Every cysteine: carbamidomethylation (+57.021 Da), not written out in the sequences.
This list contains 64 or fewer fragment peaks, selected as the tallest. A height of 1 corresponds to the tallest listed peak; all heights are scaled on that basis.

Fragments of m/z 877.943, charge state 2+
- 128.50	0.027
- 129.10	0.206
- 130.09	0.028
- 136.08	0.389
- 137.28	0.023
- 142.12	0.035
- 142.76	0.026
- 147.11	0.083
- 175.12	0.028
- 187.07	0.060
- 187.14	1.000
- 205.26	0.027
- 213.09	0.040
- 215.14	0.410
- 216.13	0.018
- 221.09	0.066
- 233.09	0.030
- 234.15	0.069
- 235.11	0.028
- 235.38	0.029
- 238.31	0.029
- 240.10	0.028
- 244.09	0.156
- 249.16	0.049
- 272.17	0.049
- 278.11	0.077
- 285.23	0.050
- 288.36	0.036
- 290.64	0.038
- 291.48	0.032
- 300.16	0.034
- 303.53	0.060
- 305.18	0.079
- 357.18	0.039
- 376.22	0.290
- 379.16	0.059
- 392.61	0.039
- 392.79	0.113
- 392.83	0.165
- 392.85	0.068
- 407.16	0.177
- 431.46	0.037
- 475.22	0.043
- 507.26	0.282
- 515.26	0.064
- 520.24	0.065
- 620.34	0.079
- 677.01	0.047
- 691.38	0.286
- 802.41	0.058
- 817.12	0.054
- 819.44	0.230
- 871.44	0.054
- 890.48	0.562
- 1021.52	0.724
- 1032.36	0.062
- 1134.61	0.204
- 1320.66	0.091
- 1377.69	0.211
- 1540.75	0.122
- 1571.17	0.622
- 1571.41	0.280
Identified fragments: a2 187.14; y10 1021.52; y9 890.48; b2 215.14; imm(Y) 136.08; y4 376.22; y7 691.38; y5 507.26; y8 819.44; y14 1377.69; y1-18 129.10; y11 1134.61; YGGE internal 407.16; GGE internal 244.09; y15 1540.75; y13 1320.66; y1 147.11; y6 620.34; y3 305.18; YGG internal 278.11; y2 234.15; YG internal 221.09; GE internal 187.07; y8-17 802.41; GGEL internal 357.18; GEL internal 300.16; y1-17 130.09; y2-18 216.13
Shortlist:
1. TIYGGELMAQALMAASK	0.99
Theoretical neutral mass: 1753.8743 Da; Explained intensity: 71%; Backbone bonds with an ion: 14 of 16; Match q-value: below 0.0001; Protein match: Acyl-coenzyme A thioesterase 8 (A0A5K4F0G6); Measured neutral mass: 1753.871 Da; Residues whose order the peaks leave open: T1-I2, G5-E6

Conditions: The sample material stems from Schistosoma mansoni. The sample: material: esophageal fragment; time: adult, 45 days after mouse infection. Proteins were cut into peptides with trypsin.